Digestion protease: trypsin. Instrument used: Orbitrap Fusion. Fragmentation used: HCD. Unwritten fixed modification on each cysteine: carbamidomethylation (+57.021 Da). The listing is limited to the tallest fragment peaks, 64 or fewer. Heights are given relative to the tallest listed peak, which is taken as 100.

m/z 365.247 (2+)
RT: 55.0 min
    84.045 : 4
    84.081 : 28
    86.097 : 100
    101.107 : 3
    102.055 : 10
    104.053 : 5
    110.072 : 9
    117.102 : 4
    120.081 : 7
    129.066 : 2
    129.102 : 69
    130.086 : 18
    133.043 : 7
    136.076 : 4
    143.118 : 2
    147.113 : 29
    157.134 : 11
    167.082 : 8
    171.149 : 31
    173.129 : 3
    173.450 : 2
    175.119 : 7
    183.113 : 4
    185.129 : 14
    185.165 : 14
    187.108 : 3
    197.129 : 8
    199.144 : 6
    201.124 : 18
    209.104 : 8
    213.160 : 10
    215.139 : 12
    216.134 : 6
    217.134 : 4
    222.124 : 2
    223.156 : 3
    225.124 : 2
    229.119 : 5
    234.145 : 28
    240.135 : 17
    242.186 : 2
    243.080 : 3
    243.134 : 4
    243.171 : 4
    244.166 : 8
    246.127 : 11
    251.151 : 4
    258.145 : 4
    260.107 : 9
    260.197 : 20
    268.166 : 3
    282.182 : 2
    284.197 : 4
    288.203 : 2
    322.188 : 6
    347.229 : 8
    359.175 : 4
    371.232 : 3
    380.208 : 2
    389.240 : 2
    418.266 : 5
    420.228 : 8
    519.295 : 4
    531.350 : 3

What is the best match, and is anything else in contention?
VVLALSK 98%

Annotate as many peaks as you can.
86.097 [immonium L/I], 129.102 [y_1-H2O], 171.149 [a_2], 147.113 [y_1], 84.081 [immonium K-NH3], 234.145 [y_2], 201.124 [y_4-NH3^2], 130.086 [y_1-NH3], 347.229 [y_3], 199.144 [b_2], 216.134 [y_2-H2O], 418.266 [y_4], 284.197 [internal-VLA], 101.107 [immonium K], 531.350 [y_5]

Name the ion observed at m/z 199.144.
The signal at m/z 199.144 corresponds to b_2, namely the first 2 residues (VV), charge 1+.

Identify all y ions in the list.
y1, y2, y3, y4 and y5.